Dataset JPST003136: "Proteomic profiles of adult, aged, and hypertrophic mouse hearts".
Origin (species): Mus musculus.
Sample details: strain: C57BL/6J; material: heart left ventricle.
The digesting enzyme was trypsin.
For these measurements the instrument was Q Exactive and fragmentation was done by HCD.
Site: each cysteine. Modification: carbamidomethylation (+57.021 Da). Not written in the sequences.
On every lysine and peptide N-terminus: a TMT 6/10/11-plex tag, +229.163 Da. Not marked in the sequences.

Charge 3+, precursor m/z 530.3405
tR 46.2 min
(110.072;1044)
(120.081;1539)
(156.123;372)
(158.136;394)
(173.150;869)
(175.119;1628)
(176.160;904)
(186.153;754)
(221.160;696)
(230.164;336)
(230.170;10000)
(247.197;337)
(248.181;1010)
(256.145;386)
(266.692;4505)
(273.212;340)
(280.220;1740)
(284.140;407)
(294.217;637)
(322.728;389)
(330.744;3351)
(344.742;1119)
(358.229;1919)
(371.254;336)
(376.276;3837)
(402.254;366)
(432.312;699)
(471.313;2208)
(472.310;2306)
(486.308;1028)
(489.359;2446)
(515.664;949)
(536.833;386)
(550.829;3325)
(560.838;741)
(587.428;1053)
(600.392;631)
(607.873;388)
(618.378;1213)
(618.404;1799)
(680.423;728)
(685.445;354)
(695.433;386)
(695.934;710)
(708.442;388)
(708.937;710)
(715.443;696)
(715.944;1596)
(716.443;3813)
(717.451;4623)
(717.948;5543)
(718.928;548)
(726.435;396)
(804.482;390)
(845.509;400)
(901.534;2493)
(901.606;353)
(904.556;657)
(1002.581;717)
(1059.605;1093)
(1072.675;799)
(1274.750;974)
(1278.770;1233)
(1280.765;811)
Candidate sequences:
1. KTPWELK (99%)
Modifications: only the fixed ones; Monoisotopic mass: 1587.9957 Da; Precursor error: +2.5 ppm; Matched intensity: 33%; Cleavages seen: 6 of 6; Neutral mass: 1588.000 Da; Termini: one end was not made by the enzyme
Explained peaks:
y1 376.28
y2 489.36
y3 618.40
y4 804.48
y5 901.53
y6 1002.58
b1 587.43
b1^2 294.22
b2^2 344.74
b4^2 486.31
b5^2 550.83
y3-H2O 600.39
intact tag 230.17